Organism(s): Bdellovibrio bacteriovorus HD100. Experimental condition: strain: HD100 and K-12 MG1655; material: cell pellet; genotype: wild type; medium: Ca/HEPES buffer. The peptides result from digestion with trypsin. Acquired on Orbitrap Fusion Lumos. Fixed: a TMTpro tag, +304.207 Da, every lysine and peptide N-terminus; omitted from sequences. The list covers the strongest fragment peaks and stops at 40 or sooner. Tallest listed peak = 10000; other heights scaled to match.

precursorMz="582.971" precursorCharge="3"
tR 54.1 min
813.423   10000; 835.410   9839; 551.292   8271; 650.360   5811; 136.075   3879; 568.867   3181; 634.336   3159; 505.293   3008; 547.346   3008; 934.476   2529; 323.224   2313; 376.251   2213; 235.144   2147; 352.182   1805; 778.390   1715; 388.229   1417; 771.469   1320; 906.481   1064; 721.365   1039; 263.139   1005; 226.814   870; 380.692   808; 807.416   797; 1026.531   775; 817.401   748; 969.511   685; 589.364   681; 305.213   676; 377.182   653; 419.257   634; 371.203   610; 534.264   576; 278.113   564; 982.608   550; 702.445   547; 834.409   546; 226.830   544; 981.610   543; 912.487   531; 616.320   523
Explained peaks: y3 388.229, y4 551.292, y5 650.360, y6 813.423, y7 912.487, y8 969.511, y9 1026.531, b1 376.251, b2 505.293, b3 634.336, b4 721.365, b5 778.390, b6 835.410, b7 934.476, y3-NH3 371.203, y4-NH3 534.264, b3-H2O 616.320, b6-H2O 817.401, a6 807.416, a7 906.481, internal VY-CO 235.144, internal VY 263.139, internal YN 278.113, internal VYN 377.182, imm(Y) 136.075, whole tag 305.213
Call: AEESGGVYVYNVR
Confidence: 99%
Explained intensity: 79%
Bond coverage: 10 of 12
From protein: General secretion pathway protein D (gspD, Q6MMM9)
Residues the ladder does not order: N11-R13